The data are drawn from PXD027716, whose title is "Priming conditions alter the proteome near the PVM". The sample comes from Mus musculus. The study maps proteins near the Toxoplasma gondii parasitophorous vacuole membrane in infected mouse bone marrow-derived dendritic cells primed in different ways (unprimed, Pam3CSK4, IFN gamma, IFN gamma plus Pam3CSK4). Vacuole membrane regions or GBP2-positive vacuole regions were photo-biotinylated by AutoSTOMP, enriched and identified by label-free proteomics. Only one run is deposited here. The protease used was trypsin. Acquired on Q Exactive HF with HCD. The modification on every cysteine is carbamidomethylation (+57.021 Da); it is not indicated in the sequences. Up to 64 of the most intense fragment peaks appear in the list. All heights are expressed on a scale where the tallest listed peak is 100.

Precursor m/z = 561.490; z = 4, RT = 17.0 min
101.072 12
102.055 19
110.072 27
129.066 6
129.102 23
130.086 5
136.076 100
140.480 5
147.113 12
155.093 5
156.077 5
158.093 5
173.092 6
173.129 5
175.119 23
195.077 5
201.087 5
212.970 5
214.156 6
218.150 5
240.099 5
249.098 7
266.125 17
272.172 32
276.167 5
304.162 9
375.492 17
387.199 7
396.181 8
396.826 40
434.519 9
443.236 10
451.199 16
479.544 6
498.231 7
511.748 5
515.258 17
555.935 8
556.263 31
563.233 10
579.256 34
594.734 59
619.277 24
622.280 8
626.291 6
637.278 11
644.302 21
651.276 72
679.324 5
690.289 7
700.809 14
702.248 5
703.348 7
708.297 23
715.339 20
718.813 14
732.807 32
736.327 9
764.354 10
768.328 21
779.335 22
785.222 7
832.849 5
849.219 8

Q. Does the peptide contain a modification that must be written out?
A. Yes, oxidation on M4 and oxidation on M15.

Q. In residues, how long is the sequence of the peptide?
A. Its length is 17 residues.

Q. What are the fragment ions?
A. 101.072 -> imm. Q; 102.055 -> imm. E; 110.072 -> imm. H; 136.076 -> imm. Y; 158.093 -> y1-NH3; 173.092 -> int(AE-CO); 175.119 -> y1; 201.087 -> int(AE); 249.098 -> b2-NH3; 266.125 -> b2; 304.162 -> y2; 387.199 -> y3-CH4SO; 396.826 -> b9(3+); 434.519 -> b10(3+); 451.199 -> y3; 515.258 -> y4-CH4SO; 579.256 -> y4; 594.734 -> b9(2+); 644.302 -> y5-CH4SO; 651.276 -> b10(2+); 708.297 -> y5; 715.339 -> y6-CH4SO; 732.807 -> b11(2+); 768.328 -> b12(2+); 779.335 -> y6; 832.849 -> b13(2+)

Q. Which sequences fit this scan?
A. {"HQHM[+15.9949]HDRDDLYAEQM[+15.9949]ER": "confident, 99%"}